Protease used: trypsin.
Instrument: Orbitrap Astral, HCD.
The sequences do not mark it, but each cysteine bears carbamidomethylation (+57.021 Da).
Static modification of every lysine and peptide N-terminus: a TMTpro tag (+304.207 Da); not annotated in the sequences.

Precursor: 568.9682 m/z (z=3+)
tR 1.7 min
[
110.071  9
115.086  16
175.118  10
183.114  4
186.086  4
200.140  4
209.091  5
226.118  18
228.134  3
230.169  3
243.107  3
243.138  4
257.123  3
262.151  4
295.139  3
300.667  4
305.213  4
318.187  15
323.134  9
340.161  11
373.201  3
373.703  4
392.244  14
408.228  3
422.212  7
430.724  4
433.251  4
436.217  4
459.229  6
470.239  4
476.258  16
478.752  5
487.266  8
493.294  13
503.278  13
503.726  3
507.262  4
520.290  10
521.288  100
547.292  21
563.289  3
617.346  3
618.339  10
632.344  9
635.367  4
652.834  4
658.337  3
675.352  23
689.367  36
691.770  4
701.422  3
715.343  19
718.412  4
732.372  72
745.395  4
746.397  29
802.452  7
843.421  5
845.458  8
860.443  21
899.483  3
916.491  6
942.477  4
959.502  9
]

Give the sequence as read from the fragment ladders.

Given a precursor m/z of 568.9682 and a charge of 3+, the neutral mass equals 1703.883 Da.

y ladder from the C-terminus, baseline water + proton = 19.018:
y1 175.118: +156.100 = R
y2 262.151: +87.033 = S
y4 476.258: +214.107 = a gap that may be D + V (this step gives no order)
y5 547.292: +71.034 = A
y 675.352: +128.060 = a gap that may be Q, or A + G (this step gives no order)
y 732.372: +57.020 = G
y 845.458: +113.086 = L/I
y 959.502: +114.044 = N
What is left from the last y ion to MH+: 745.39 = a gap, left open

The b ladder begins at 1.007 (a proton) and is read from the N-terminus:
b1 392.244: +391.237 = S with the terminal +304.21
b2 521.288: +129.044 = E
b3 618.339: +97.051 = P
b4 746.397: +128.058 = Q
b5 860.443: +114.046 = N

From these steps alone: SEPQNLG[128.060]A[214.107]SR. Leu and Ile weigh the same, so both are written L.

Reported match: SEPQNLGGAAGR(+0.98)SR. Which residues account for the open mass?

128.060 Da is GA, whose residues add up to 128.059.
214.107 Da is GR(+0.98), whose residues add up to 214.107.
The peptide's calculated mass is 1703.888 Da.

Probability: 90%
Ions assigned: y1 = 175.118 | y2 = 262.151 | y4 = 476.258 | y5 = 547.292 | y7 = 675.352 | y8 = 732.372 | y9 = 845.458 | y10 = 959.502 | b1 = 392.244 | b2 = 521.288 | b3 = 618.339 | b4 = 746.397 | b5 = 860.443 | y4-NH3 = 459.229 | y6-H2O++ = 300.667 | y8-NH3 = 715.343 | y10-NH3 = 942.477 | b2-H2O = 503.278 | b5-NH3 = 843.421 | a2 = 493.294 | precursor-NH3+++ = 563.289 | int(GGA) = 186.086 | int(NL-CO) = 200.140 | int(PQ) = 226.118 | int(NL) = 228.134 | int(QN) = 243.107 | int(GGAA) = 257.123 | int(PQN) = 340.161 | intact tag = 305.213